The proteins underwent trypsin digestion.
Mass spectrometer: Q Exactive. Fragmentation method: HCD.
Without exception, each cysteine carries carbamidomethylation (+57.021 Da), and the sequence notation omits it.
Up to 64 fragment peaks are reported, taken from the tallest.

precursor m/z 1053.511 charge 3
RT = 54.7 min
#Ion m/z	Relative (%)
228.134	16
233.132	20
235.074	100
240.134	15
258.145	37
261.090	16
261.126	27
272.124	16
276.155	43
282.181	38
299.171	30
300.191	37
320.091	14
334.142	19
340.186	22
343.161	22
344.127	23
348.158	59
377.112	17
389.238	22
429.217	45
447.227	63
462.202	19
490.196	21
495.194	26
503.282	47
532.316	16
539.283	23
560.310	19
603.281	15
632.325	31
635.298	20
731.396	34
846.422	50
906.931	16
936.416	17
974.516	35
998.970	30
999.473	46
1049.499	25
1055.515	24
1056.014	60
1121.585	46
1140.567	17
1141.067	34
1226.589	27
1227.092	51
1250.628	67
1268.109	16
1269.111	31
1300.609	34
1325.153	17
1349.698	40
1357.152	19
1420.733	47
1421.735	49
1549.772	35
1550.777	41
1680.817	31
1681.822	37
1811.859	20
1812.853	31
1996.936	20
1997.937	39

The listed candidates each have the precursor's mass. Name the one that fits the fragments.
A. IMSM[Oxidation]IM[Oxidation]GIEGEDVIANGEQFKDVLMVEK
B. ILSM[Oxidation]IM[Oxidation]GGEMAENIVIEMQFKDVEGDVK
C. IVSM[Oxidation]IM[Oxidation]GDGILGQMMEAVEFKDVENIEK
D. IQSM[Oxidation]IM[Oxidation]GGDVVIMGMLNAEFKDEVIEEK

C
Tally of matched b and y ions: 1 for A, 0 for B, 24 for C and 1 for D.

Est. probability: 0.99
Labelled peaks:
internal SM[Oxidation]	235.074
y10	1250.628
b4	447.227
internal SM[Oxidation]I	348.158
y22^2+ isotope	1227.092
y7	846.422
y12 isotope	1421.735
y12	1420.733
y4	503.282
y17^2+ isotope	999.473
y9	1121.585
b4-H2O	429.217
y2	276.155
y13 isotope	1550.777
y11	1349.698
y17 isotope	1997.937
b3-H2O	282.181
y2-H2O	258.145
y14 isotope	1681.822
b3	300.191
y8	974.516
y13	1549.772
y6	731.396
y20^2+ isotope	1141.067
y14	1680.817
y15 isotope	1812.853
y5	632.325
y17^2+	998.970
internal LGQ	299.171
internal M[Oxidation]I	261.126
y22^2+	1226.589
internal SM[Oxidation]IM[Oxidation]	495.194
b10	1049.499
y18^2+	1055.515
y3	389.238
internal VEN	343.161
y17	1996.936
internal M[Oxidation]I-CO	233.132
y15	1811.859
b5	560.310
internal VSM[Oxidation]	334.142
internal M[Oxidation]GDG	377.112
y20^2+	1140.567
b9	936.416
internal ME	261.090
internal NI	228.134
a5	532.316
internal M[Oxidation]GD	320.091